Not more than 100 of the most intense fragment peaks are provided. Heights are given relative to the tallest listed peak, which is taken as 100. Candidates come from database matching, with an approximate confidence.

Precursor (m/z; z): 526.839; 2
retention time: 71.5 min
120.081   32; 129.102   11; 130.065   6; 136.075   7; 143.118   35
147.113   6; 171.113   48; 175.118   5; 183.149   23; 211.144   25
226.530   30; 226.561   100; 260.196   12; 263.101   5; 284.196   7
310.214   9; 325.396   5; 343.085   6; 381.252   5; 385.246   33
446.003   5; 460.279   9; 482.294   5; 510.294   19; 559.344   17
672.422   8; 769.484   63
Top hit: AVIPIVAELK
Chance of being right: 0.99
Calculated monoisotopic mass: 1051.6641 Da
Matched intensity: 62%
Source protein: Acyl-CoA dehydrogenase NM domain-like protein (FOMPIDRAFT_1022729, S8FX83)
Location: 62-71
Precursor neutral mass: 1051.663 Da
Stretches of unproven order: A1-V2, A7-E8
Matched peaks:
ion	m/z
y1-H2O	129.10
a2	143.12
y1	147.11
b2	171.11
internal IP-CO	183.15
internal IP	211.14
y2	260.20
b3	284.20
internal VIP	310.21
b4	381.25
y7 2+	385.25
y4	460.28
internal PIVAE	510.29
y5	559.34
y6	672.42
y7	769.48

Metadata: Organism of origin: Fomitopsis pinicola. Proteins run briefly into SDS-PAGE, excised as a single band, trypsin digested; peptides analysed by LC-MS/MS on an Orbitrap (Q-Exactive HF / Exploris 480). Peptides were generated by digestion with trypsin. Tandem mass spectra were obtained on Orbitrap Exploris 480.